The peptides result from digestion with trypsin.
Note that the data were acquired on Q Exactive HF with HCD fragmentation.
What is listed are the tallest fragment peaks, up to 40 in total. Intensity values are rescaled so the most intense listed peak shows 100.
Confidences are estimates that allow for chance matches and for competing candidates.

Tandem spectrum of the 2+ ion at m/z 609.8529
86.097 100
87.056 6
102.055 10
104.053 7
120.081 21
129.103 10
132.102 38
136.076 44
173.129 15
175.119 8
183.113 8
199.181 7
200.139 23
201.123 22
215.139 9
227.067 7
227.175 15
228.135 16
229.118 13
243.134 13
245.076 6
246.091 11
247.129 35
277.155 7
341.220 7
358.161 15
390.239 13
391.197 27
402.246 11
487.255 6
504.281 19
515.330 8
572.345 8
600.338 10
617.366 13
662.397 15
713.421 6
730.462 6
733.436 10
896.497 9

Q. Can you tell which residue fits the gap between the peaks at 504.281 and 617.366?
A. Measured gap 113.085 versus residue mass 113.084: a match to leucine or isoleucine (L/I).

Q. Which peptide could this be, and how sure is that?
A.
#1 NLYLLLLEDL (almost certain, 99%)

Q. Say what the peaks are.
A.
132.102 → y1 +L
247.129 → y2 +D
228.135 → b2 +NL
391.197 → b3 +Y
504.281 → b4 +L
617.366 → b5 +L
229.118 → y2-H2O
358.161 → y3-H2O
487.255 → b4-NH3
600.338 → b5-NH3
713.421 → b6-NH3
87.056 → a1
200.139 → a2
199.181 → internal-LL-CO
215.139 → internal-LE-CO
227.067 → internal-ED-H2O
227.175 → internal-LL
243.134 → internal-LE
245.076 → internal-ED
277.155 → internal-LY
390.239 → internal-LYL
86.097 → Imm-L/I
102.055 → Imm-E
136.076 → Imm-Y
Probable co-eluting peptide: MNIDTDLQYAFLAGVR (3+), giving y1 175.119, b2 246.091, y4 402.246, y5 515.330, y6 662.397, y7 733.436, y8 896.497